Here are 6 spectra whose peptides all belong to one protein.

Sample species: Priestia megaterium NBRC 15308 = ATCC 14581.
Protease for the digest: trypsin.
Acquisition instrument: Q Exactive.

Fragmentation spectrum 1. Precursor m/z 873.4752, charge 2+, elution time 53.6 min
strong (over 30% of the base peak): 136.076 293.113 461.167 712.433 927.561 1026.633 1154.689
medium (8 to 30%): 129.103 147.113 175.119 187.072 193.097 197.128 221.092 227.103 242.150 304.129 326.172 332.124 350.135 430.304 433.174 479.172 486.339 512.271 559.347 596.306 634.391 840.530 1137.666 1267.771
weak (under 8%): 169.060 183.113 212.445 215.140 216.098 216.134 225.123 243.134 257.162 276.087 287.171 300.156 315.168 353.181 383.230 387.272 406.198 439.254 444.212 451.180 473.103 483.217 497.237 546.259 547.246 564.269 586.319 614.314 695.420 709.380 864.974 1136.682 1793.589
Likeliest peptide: EGYEIQVSKPEVIVR
Probability: 99%
Alternatives: -
Explained peaks: 927.561 is y(8), 712.433 is y(6), 136.076 is immonium Y, 1026.633 is y(9), 1154.689 is y(10), 293.113 is internal-YE, 461.167 is b(4)-H2O, 486.339 is y(4), 1137.666 is y(10)-NH3, 175.119 is y(1), 332.124 is b(3)-H2O, 840.530 is y(7), 1267.771 is y(11), 350.135 is b(3), 326.172 is internal-PEV, 193.097 is internal-GY-CO, 242.150 is internal-IQ, 221.092 is internal-GY, 187.072 is b(2), 227.103 is internal-PE, 634.391 is y(11)^2+, 169.060 is b(2)-H2O, 1136.682 is y(10)-H2O, 225.123 is internal-EI-H2O, 387.272 is y(3), 257.162 is y(2)-NH3, 439.254 is internal-PEVI, 406.198 is internal-YEI, 216.134 is internal-SK, 215.140 is internal-EI-CO, 315.168 is internal-QVS, 243.134 is internal-EI

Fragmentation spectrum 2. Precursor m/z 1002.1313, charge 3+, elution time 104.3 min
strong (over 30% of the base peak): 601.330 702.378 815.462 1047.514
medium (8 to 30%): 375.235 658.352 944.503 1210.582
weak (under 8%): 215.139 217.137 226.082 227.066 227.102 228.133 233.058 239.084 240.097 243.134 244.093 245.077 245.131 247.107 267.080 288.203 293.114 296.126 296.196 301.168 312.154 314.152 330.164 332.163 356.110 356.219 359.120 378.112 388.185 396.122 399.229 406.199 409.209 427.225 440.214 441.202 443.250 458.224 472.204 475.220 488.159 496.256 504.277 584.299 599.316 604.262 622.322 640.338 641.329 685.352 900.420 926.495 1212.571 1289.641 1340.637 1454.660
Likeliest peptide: IMSLEQSLEYLNEDEYCEITPESIR
Probability: 99%
Alternatives: -
Explained peaks: 601.330 is y(5), 702.378 is y(6), 1047.514 is y(9), 815.462 is y(7), 375.235 is y(3), 944.503 is y(8), 1210.582 is y(10), 584.299 is y(5)-NH3, 243.134 is internal-LE, 244.093 is internal-NE, 245.077 is internal-ED, 227.102 is internal-PE, 217.137 is a(2), 359.120 is internal-NED, 226.082 is internal-NE-H2O, 312.154 is internal-SLE-H2O, 926.495 is y(8)-H2O, 288.203 is y(2), 267.080 is internal-YC, 314.152 is b(3)-H2O, 330.164 is internal-SLE, 396.122 is internal-EYC, 301.168 is y(5)^2+, 227.066 is internal-ED-H2O, 458.224 is internal-SLEQ, 233.058 is internal-CE, 239.084 is internal-YC-CO, 293.114 is internal-EY, 399.229 is y(7)-H2O^2+, 228.133 is internal-LN, 504.277 is y(4), 406.199 is internal-LEY, 332.163 is b(3), 378.112 is internal-EYC-H2O, 388.185 is internal-LEY-H2O, 245.131 is b(2), 215.139 is internal-IT, 685.352 is y(6)-NH3, 1289.641 is b(11)-H2O, 488.159 is internal-NEDE, 472.204 is internal-LNED

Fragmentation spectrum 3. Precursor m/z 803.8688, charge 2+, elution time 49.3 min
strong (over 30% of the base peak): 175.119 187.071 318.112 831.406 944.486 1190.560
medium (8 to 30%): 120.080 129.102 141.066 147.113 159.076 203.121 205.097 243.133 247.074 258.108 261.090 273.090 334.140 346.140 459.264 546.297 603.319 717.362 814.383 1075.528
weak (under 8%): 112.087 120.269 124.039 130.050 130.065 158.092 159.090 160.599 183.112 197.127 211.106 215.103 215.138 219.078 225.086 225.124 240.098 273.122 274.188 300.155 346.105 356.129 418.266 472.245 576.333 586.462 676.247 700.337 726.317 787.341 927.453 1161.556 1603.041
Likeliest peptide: GEMVDMINNGSGQVR
Probability: 99%
Alternatives: -
Explained peaks: 831.406 is y(8), 187.071 is b(2), 944.486 is y(9), 318.112 is b(3), 1190.560 is y(11), 175.119 is y(1), 346.140 is internal-MVD, 603.319 is y(6), 1075.528 is y(10), 814.383 is y(8)-NH3, 159.076 is a(2), 717.362 is y(7), 261.090 is internal-EM, 459.264 is y(4), 247.074 is internal-DM, 546.297 is y(5), 274.188 is y(2), 158.092 is y(1)-NH3, 215.103 is internal-VD, 927.453 is y(9)-NH3, 700.337 is y(7)-NH3, 112.087 is immonium R-NH3, 219.078 is internal-DM-CO

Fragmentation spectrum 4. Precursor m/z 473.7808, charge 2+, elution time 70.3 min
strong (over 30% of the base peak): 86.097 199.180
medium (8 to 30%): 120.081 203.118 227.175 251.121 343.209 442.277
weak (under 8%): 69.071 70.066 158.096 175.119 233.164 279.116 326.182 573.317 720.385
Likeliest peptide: LIFMVPAR
Probability: 99%
Alternatives: -
Explained peaks: 86.097 is immonium L/I, 199.180 is a(2), 120.081 is immonium F, 343.209 is y(3), 227.175 is b(2), 442.277 is y(4), 251.121 is internal-FM-CO, 175.119 is y(1), 279.116 is internal-FM, 573.317 is y(5), 720.385 is y(6), 326.182 is y(3)-NH3, 70.066 is immonium P

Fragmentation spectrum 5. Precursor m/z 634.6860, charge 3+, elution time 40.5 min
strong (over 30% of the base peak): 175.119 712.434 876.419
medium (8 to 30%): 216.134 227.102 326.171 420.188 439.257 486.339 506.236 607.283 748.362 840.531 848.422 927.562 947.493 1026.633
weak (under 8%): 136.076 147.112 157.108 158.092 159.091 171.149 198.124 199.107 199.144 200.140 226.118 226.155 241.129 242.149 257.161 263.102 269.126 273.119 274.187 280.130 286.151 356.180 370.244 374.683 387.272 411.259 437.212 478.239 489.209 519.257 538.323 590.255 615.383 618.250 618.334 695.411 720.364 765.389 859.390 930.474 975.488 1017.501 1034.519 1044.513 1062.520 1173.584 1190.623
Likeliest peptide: REGYEIQVSKPEVIVR
Probability: 99%
Alternatives: -
Explained peaks: 712.434 is y(6), 175.119 is y(1), 876.419 is b(7), 927.562 is y(8), 486.339 is y(4), 748.362 is b(6), 947.493 is a(8), 216.134 is internal-SK, 227.102 is internal-PE, 326.171 is internal-PEV, 1026.633 is y(9), 840.531 is y(7), 506.236 is b(4), 848.422 is a(7), 439.257 is internal-PEVI, 720.364 is a(6), 158.092 is y(1)-NH3, 199.107 is internal-PE-CO, 975.488 is b(8), 1062.520 is b(9), 615.383 is y(5), 198.124 is internal-SK-H2O, 618.250 is b(5)-NH3, 478.239 is a(4), 257.161 is y(2)-NH3, 157.108 is y(1)-H2O, 859.390 is b(7)-NH3, 136.076 is immonium Y, 1044.513 is b(9)-H2O, 489.209 is b(4)-NH3, 695.411 is y(6)-NH3, 286.151 is b(2), 242.149 is internal-IQ, 226.155 is internal-KP, 1190.623 is b(10), 387.272 is y(3), 274.187 is y(2), 538.323 is internal-PEVIV, 1173.584 is b(10)-NH3, 370.244 is y(3)-NH3, 374.683 is b(6)^2+, 269.126 is b(2)-NH3

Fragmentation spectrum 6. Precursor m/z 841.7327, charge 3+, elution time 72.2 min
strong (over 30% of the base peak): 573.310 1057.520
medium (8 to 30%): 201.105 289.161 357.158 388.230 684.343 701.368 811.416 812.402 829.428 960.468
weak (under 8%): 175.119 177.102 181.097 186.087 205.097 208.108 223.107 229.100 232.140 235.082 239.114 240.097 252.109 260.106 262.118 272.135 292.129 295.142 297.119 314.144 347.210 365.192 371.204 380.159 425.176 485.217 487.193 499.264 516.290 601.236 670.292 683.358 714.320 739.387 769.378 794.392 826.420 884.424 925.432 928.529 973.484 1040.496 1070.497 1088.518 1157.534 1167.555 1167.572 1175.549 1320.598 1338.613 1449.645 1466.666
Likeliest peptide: GFGIINHSFDSYQPMQQGQVGGR
Probability: 99%
Alternatives: -
Explained peaks: 1057.520 is y(10), 573.310 is y(6), 829.428 is y(8), 701.368 is y(7), 289.161 is y(3), 812.402 is y(8)-NH3, 960.468 is y(9), 388.230 is y(4), 201.105 is internal-PM-CO, 684.343 is y(7)-NH3, 357.158 is internal-QPM, 262.118 is b(3), 177.102 is a(2), 1157.534 is b(11)-H2O, 229.100 is internal-PM, 1088.518 is b(10), 175.119 is y(1), 1175.549 is b(11), 252.109 is internal-NH, 1040.496 is y(10)-NH3, 205.097 is b(2), 314.144 is internal-QQG, 485.217 is internal-QPMQ, 739.387 is b(7), 260.106 is internal-MQ, 1320.598 is b(12)-H2O, 826.420 is b(8), 1466.666 is b(13), 487.193 is internal-HSFD, 1338.613 is b(12), 516.290 is y(5), 292.129 is internal-YQ, 670.292 is internal-PMQQGQ, 272.135 is y(3)-NH3, 232.140 is y(2), 186.087 is internal-QG, 1070.497 is b(10)-H2O, 371.204 is y(4)-NH3, 499.264 is y(5)-NH3, 365.192 is internal-INH, 973.484 is b(9), 1449.645 is b(13)-NH3

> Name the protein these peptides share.
Large ribosomal subunit assembly factor BipA (typA, A0A0B6AM43).

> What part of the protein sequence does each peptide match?
REGYEIQVSKPEVIVR (377-392), EGYEIQVSKPEVIVR (378-392), GEMVDMINNGSGQVR (426-440), LIFMVPAR (441-448), GFGIINHSFDSYQPMQQGQVGGR (463-485), IMSLEQSLEYLNEDEYCEITPESIR (564-588).

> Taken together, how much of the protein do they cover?
87 of the 612 residues, or 14%.